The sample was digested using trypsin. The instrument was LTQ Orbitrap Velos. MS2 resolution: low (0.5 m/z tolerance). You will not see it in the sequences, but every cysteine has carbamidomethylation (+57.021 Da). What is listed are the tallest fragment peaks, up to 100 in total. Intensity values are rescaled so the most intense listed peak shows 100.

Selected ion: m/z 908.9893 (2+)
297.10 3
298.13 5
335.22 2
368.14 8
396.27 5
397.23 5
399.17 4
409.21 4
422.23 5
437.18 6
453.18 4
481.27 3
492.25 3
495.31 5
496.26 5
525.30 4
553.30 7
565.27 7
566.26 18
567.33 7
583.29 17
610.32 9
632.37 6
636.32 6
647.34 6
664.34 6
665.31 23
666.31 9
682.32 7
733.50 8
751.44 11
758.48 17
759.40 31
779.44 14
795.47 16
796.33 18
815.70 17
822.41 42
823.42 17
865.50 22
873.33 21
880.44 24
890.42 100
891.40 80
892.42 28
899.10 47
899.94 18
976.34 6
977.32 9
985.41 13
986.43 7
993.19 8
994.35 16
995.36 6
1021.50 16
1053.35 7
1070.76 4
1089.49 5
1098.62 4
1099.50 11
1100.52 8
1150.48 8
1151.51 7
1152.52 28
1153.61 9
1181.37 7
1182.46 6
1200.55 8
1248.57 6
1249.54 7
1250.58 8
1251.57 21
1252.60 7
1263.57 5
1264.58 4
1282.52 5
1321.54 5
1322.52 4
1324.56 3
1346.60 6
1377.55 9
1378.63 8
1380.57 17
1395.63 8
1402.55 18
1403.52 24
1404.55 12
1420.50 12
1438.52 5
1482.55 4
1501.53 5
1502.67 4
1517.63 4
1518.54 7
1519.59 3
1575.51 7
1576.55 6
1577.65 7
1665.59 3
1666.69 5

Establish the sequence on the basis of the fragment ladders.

Precursor m/z = 908.9893, charge = 2+, neutral mass = 1815.964 Da.

y ions: C-terminus first, starting mass water plus a proton (19.018):
y(n) 335.22: +316.20 = a gap that could be C(+57.02) + R
y(n) 422.23: +87.01 = S
y(n) 636.32: +214.09 = a gap that could be D + V, or L/I + T
y(n) 892.42: +256.10 = a gap consistent with K/Q + K/Q
y(n) 1021.50: +129.08 = E
y(n) 1152.52: +131.02 = M
y(n) 1251.57: +99.05 = V
y(n) 1380.57: +129.00 = E
y(n) 1517.63: +137.06 = H
Gap from the last y ion to MH+: 299.34 = a gap that could be L/I + W

We read the b series from the N-terminus, starting from a proton (1.007):
b(n) 437.18: +436.17 = a gap, not read here
b(n) 566.26: +129.08 = E
b(n) 665.31: +99.05 = V
b(n) 796.33: +131.02 = M
b(n) 1053.35: +257.02 = a gap that could be A + W, or C(+57.02) + P, or E + K/Q, or R + T
b(n) 1181.37: +128.02 = K/Q
b(n) 1282.52: +101.15 = T
b(n) 1395.63: +113.11 = L/I
b(n) 1482.55: +86.92 = S
b(n) 1666.69: +184.14 = a gap that could be A + L/I, or P + S
The whole peptide (MH+ - H2O) lies 132.27 above the last b ion, matching a gap, not read here

Given the precursor mass, the b ion at 1053.35 and the y ion at 892.42 break bonds that are 127.79 apart: K/Q

What the steps support is (299.34 Da)HEVME(K/Q)(K/Q)TLS(184.14 Da)(132.27 Da); they leave the rest open. L is written for L/I.

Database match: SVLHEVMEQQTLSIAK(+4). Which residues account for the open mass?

SVL accounts for the 299.34 gap (calc. 299.185).
IA accounts for the 184.14 gap (calc. 184.121).
K(+4) accounts for the 132.27 gap (calc. 132.120).
Calculated mass 1815.970 Da; observed 1815.964 Da.

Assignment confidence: 0.99
Interpreted peaks: 335.22 y3 +IAK(+4), 422.23 y4 +S, 636.32 y6 +TL, 892.42 y8 +QQ, 1021.50 y9 +E, 1152.52 y10 +M, 1251.57 y11 +V, 1380.57 y12 +E, 1517.63 y13 +H, 759.40 y13(2+), 865.50 y15(2+) +VL, 437.18 b4, 566.26 b5 +E, 665.31 b6 +V, 796.33 b7 +M, 1053.35 b9 +EQ, 1181.37 b10 +Q, 1282.52 b11 +T, 1395.63 b12 +L, 1482.55 b13 +S, 1666.69 b15 +IA, 647.34 b6-H2O, 1377.55 b12-H2O, 1577.65 b14-H2O, 409.21 a4, 567.33 b5 isotope, 666.31 b6 isotope, 1153.61 y10 isotope, 1182.46 b10 isotope, 1252.60 y11 isotope